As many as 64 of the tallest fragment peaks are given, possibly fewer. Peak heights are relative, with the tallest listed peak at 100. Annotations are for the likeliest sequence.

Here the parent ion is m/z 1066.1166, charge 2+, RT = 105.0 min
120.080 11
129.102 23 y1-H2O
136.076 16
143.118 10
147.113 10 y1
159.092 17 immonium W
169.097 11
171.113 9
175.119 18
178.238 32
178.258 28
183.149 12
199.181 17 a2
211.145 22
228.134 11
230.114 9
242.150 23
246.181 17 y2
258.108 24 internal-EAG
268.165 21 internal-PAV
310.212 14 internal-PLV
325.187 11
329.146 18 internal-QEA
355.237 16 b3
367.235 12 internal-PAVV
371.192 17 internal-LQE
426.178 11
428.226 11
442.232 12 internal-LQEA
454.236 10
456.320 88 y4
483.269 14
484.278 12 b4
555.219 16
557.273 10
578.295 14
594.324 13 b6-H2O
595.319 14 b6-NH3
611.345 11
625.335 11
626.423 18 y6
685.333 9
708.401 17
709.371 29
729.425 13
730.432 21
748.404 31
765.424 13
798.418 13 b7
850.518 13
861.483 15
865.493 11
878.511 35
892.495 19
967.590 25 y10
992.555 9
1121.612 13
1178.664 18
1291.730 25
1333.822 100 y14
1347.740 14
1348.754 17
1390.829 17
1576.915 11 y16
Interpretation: ILQEAGWPAVVGGNIGIPLVK
ID confidence: fairly high, 90%
Mods: none
Formula: C100H163N25O26
Precursor mass error: -0.7 ppm
Explained intensity: 43%
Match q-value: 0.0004
Precursor neutral mass: 2130.219 Da

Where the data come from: The specimen is from Moorella thermoacetica ATCC 39073. Sample conditions: strain: ATCC 39073. Digestion of the proteins employed trypsin. Which instrument and fragmentation? Orbitrap Fusion Lumos and HCD.